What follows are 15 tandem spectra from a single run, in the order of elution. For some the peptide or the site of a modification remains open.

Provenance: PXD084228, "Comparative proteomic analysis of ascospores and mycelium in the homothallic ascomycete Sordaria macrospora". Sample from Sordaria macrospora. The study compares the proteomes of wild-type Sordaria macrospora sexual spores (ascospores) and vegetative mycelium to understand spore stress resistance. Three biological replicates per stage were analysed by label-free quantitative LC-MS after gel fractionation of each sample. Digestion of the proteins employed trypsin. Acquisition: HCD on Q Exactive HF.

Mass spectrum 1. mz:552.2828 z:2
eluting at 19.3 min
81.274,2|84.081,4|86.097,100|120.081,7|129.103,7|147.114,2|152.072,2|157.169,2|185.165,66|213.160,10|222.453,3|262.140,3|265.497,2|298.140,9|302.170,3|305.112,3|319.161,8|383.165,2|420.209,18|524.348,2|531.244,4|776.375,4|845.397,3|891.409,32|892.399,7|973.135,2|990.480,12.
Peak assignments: 86.097: imm. L/I; 185.165: a2; 891.409: y8; 420.209: y4; 990.480: y9; 213.160: b2; 319.161: y3; 129.103: y1-H2O; 84.081: imm. K-NH3; 776.375: y7; 531.244: y5-NH3; 262.140: y2; 147.114: y1
Putative peptide: IVDS[Formyl]LQTGDK
Reliability: highly likely, 85%

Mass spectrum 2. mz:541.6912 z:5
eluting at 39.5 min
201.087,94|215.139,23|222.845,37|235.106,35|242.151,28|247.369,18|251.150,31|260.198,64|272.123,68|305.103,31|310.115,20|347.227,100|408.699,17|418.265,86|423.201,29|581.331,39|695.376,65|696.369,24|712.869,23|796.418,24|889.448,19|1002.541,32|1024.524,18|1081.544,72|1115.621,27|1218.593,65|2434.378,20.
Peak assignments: 347.227: y3; 201.087: int AE; 418.265: y4; 1081.544: y10; 272.123: int AAE; 1218.593: y11; 695.376: y6; 260.198: y2; 581.331: y5; 235.106: int YA; 251.150: int HI; 423.201: int LHGD; 242.151: b3; 796.418: y7; 215.139: int LT; 310.115: int HGD; 889.448: b17-NH3^2; 1024.524: y9
Putative peptide: VAAELGDRPNVHILHGDLTNYASLK as its M+1 isotope
Reliability: more likely than not, 80%
Alternatives: VAAELGDRPN[Deamidated]VHILHGDLTNYASLK - less likely, 5%

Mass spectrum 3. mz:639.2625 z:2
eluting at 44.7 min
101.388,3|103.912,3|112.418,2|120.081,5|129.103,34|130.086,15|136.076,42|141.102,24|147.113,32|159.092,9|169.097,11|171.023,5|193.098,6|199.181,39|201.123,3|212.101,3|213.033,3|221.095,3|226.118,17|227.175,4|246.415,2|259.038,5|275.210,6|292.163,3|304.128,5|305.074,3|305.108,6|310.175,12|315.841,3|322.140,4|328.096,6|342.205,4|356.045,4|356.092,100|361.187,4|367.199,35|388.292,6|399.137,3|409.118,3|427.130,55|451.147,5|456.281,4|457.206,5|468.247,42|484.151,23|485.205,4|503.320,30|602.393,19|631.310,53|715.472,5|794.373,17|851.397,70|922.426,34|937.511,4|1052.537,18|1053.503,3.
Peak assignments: 356.092: b3; 851.397: y7; 427.130: b4; 631.310: y5; 468.247: y4; 136.076: imm. Y; 367.199: y3; 922.426: y8; 129.103: y1-H2O; 147.113: y1; 141.102: int PA-CO; 484.151: b5; 794.373: y6; 226.118: int PAG; 130.086: y1-NH3; 310.175: y2; 169.097: int PA; 193.098: int GY-CO; 328.096: a3; 304.128: int YTG-H2O; 259.038: b2; 322.140: int YTG; 485.205: int GYYT; 399.137: a4; 221.095: int GY; 409.118: b4-H2O
Putative peptide: C[Pyro-carbamidomethyl]DPAGYYTGYK
Reliability: more likely than not, 75%

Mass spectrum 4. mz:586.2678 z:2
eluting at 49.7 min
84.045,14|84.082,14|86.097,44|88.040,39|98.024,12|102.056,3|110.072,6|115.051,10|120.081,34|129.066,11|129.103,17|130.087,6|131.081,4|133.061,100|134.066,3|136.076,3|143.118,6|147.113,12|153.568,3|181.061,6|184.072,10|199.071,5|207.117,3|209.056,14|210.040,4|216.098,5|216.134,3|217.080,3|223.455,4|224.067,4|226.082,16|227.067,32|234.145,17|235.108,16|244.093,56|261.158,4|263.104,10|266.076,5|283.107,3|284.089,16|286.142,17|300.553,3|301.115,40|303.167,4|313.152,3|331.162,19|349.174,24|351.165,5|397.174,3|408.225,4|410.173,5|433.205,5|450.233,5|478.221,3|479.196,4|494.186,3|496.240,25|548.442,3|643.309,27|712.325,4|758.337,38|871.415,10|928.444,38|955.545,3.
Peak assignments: 244.093: b2; 86.097: imm. L/I; 301.115: b3; 88.040: a1; 928.444: y8; 758.337: y6; 120.081: imm. F; 227.067: b2-NH3; 643.309: y5; 496.240: y4; 349.174: y3; 331.162: y3-H2O; 286.142: int GID; 234.145: y2; 129.103: y1-H2O; 284.089: b3-NH3; 226.082: b2-H2O; 235.108: int DF-CO; 84.045: imm. Q-NH3; 84.082: imm. K-NH3; 147.113: y1; 871.415: y7; 263.104: int DF; 130.087: y1-NH3; 433.205: int GIDF; 410.173: int DFF; 216.098: a2; 397.174: b4-NH3; 283.107: b3-H2O; 216.134: y2-H2O; 313.152: y5-H2O^2
Putative peptide: DQGIDFFS[Formyl]SK
Reliability: highly likely, 90%

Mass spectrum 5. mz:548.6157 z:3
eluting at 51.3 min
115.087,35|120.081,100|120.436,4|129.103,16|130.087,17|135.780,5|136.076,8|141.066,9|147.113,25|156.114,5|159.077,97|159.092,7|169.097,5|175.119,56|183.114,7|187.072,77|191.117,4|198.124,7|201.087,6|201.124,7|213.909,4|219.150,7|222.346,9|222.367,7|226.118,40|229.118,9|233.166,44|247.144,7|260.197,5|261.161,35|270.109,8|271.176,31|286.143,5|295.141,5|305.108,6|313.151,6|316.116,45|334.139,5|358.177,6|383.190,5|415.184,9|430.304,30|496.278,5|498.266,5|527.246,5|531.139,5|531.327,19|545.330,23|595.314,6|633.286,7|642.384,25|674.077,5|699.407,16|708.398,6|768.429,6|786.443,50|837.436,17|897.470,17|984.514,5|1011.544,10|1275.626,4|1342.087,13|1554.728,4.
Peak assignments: 120.081: imm. F; 159.077: a2; 187.072: b2; 786.443: y8; 316.116: b3; 226.118: int PQ; 430.304: y4; 147.113: y1; 642.384: y6; 545.330: y5; 130.087: y1-NH3; 897.470: y9-NH3; 129.103: y1-H2O; 699.407: y7; 1011.544: y10; 229.118: int EV; 415.184: b4; 270.109: int GPN[Deamidated]; 201.124: int EV-CO; 198.124: int PQ-CO; 247.144: int VF; 633.286: b6; 219.150: int VF-CO; 768.429: y8-H2O; 201.087: int AE; 313.151: int PQS; 286.143: int N[Deamidated]GL; 383.190: int PN[Deamidated]GL; 295.141: int PQS-H2O; 260.197: y2; 169.097: int AP; 496.278: int PN[Deamidated]GLI
Putative peptide: DAEVFAPQSGPN[Deamidated]GLIK
Reliability: almost certain, 99%

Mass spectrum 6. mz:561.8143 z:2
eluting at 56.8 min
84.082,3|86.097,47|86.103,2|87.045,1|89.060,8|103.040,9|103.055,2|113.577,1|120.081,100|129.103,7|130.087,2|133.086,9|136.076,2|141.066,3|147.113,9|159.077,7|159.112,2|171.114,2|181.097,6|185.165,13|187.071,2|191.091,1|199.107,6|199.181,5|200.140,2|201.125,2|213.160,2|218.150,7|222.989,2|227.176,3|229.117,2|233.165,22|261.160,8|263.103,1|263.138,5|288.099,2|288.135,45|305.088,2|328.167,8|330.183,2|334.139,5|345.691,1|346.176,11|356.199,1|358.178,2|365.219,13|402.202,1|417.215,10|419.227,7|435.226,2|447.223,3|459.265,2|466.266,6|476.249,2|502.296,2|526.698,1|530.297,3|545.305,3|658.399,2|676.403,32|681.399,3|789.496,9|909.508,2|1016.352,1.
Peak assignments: 120.081: imm. F; 86.097: imm. L/I; 676.403: y6; 233.165: int FI-CO; 365.219: y3; 346.176: int PTF; 417.215: int PTFA; 789.496: y7; 147.113: y1; 261.160: int FI; 328.167: int PTF-H2O; 419.227: a4; 159.077: a2; 129.103: y1-H2O; 218.150: y2; 181.097: int PT-H2O; 466.266: y4; 199.107: int PT; 199.181: int IL-CO; 334.139: b3; 545.305: y5-H2O; 447.223: b4; 227.176: int IL; 84.082: imm. K-NH3; 171.114: int PT-CO; 200.140: y2-H2O; 130.087: y1-NH3; 658.399: y6-H2O; 187.071: b2; 201.125: y2-NH3
Putative peptide: [Formyl]-ASFILPTFAK
Reliability: more likely than not, 75%

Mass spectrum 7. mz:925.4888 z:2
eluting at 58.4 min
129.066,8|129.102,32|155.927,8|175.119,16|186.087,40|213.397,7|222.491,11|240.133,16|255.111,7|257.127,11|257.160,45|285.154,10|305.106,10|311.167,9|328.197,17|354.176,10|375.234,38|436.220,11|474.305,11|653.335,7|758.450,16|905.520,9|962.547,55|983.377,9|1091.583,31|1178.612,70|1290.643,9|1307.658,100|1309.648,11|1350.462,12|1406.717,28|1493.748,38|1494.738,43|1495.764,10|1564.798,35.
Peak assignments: 1307.658: y12; 1178.612: y11; 962.547: y9; 257.160: a4; 186.087: b3; 375.234: y3; 1493.748: y14; 1564.798: y15; 1091.583: y10; 1406.717: y13; 758.450: y7; 175.119: y1; 474.305: y4; 285.154: b4; 1290.643: y12-NH3; 905.520: y8; 129.066: b2; 653.335: b8-H2O
Putative peptide: GAGVASVESEGFGNLVSLR as its M+1 isotope
Reliability: highly likely, 90%

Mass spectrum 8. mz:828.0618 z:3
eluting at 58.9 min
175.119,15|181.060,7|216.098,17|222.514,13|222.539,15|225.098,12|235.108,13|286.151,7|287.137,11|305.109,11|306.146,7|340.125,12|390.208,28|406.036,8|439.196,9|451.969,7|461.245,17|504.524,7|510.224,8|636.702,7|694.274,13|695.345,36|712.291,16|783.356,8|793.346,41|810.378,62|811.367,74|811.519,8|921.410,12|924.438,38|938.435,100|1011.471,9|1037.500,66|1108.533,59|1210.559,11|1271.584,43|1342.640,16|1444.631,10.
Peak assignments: 938.435: y8; 811.367: b8; 1037.500: y9; 810.378: y7; 1108.533: y10; 1271.584: y11; 793.346: b8-H2O; 924.438: b9; 695.345: y6; 390.208: y3; 461.245: y4; 216.098: int SQ; 1342.640: y12; 712.291: b7; 175.119: y1; 694.274: b7-H2O; 235.108: int AY; 340.125: b3; 921.410: y8-NH3; 225.098: b2; 1210.559: b12; 439.196: b4; 1011.471: b10; 510.224: b5; 783.356: a8; 286.151: y2-NH3; 306.146: int AYA
Putative peptide: SHDVADSVLSQAYAVQDSFASQR as its M+1 isotope
Reliability: almost certain, 99%

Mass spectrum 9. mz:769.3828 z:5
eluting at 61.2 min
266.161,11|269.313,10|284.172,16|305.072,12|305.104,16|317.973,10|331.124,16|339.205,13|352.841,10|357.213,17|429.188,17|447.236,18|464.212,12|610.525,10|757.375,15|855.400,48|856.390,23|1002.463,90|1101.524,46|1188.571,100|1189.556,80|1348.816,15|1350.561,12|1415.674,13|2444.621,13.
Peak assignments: 1188.571: y10; 1002.463: y8; 855.400: y7; 1101.524: y9; 447.236: y3; 429.188: int GYHA; 357.213: b4; 284.172: y2; 331.124: int TDN; 757.375: b16-H2O^2; 339.205: b4-H2O; 266.161: y2-H2O
Putative peptide: AAITGYSAAVGYHAPTYSAAITATDNLSVFSASYYHK as its M+3 isotope
Reliability: about even, 60%

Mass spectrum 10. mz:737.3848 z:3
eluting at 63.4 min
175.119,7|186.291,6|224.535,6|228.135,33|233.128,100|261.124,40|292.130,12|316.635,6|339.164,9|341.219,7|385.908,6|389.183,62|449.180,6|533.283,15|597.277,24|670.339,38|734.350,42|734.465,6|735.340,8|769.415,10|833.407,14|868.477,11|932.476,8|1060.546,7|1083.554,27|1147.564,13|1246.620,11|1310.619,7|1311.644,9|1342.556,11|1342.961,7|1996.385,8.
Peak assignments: 389.183: int PYQ; 734.350: y6; 670.339: y6-CH4SO; 597.277: y5; 533.283: y5-CH4SO; 833.407: y7; 1147.564: y10; 868.477: y8-CH4SO; 932.476: y8; 341.219: int INL; 175.119: y1; 1310.619: y11; 1060.546: y9
Putative peptide: GLPYQINLYSQVVHGFAM[Oxidation]R as its M+1 isotope
Reliability: highly likely, 90%

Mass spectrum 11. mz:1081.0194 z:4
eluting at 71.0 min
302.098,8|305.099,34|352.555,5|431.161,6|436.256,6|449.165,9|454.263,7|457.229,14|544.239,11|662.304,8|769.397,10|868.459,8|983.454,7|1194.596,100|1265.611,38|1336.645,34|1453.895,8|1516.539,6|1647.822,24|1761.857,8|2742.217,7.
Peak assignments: 1194.596: y11; 1265.611: y12; 1336.645: y13; 1647.822: y16; 457.229: int DLVE; 544.239: b5-H2O; 769.397: y7; 449.165: b4; 1761.857: y17; 868.459: y8; 302.098: b3; 454.263: int PTLAA; 431.161: b4-H2O
Putative peptide: EGDFIC[Carbamidomethyl]EC[Carbamidomethyl]VHETGSLVAVDLVEVNPTLAAPNDVGAHETVR as its M+1 isotope
Reliability: less likely, 30%
Alternatives: EGDFIC[Carbamidomethyl]EC[Carbamidomethyl]VHETGSLVAVDLVEVN[Deamidated]PTLAAPNDVGAHETVR - less likely, 25%

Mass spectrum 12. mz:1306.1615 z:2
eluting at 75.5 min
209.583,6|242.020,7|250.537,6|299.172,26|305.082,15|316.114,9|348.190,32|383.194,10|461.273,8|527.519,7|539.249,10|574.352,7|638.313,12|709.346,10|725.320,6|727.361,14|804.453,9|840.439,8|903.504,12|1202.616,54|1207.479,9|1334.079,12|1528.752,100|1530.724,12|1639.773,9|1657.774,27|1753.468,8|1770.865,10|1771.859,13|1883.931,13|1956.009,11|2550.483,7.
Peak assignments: 1528.752: y15; 1202.616: y12; 348.190: y4; 1657.774: y16; 299.172: int GIQ; 727.361: b7; 1771.859: y17 M+1; 1883.931: y18; 903.504: y9; 638.313: b6-H2O; 709.346: b7-H2O; 539.249: b5-H2O; 1770.865: y17; 1639.773: y16-H2O; 804.453: y8; 316.114: b3; 840.439: b8; 461.273: y5; 574.352: y6
Putative peptide: EEGIQVALLEPNDPSDVTEIIGSGK as its M+1 isotope
Reliability: highly likely, 90%

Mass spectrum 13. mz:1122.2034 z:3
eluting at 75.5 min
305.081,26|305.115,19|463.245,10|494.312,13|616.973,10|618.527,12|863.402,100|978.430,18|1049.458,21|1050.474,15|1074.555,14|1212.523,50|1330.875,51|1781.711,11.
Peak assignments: 863.402: y7; 1212.523: y10; 1049.458: y9; 978.430: y8
Putative peptide: EVKPLYESLVLC[Carbamidomethyl]EYLDEAYADPNQYGER as its M+1 isotope
Reliability: about even, 60%

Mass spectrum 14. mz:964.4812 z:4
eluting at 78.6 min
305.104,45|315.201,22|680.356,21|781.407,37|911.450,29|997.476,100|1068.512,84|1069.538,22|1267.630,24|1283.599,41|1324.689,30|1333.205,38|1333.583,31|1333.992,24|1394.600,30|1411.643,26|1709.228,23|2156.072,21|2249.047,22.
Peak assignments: 997.476: y8; 1068.512: y9; 1283.599: y11; 781.407: y6; 1411.643: y12; 680.356: y5
Putative peptide: EIKQEPDLAENFQNTVAAAATTVQNTASETYEQLK as its M+2 isotope
Reliability: about even, 50%

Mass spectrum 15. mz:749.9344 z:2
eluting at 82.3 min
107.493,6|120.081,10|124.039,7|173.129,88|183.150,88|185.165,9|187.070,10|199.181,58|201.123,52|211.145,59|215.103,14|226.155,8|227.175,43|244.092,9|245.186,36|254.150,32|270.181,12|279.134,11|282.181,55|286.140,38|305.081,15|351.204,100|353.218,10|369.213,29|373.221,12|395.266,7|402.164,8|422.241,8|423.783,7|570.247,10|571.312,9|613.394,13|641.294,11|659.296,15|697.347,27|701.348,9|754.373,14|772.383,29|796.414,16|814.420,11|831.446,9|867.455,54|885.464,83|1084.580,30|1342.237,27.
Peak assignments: 885.464: b10; 199.181: a2; 282.181: int APL; 867.455: b10-H2O; 227.175: b2; 245.186: y2; 369.213: int PLAS; 697.347: b8-H2O; 796.414: b9-H2O; 613.394: y6; 814.420: b9; 353.218: int APLA; 244.092: int GGE; 571.312: b6
Putative peptide: ILTGGEGSVAPLASLL as its M+1 isotope
Reliability: highly likely, 90%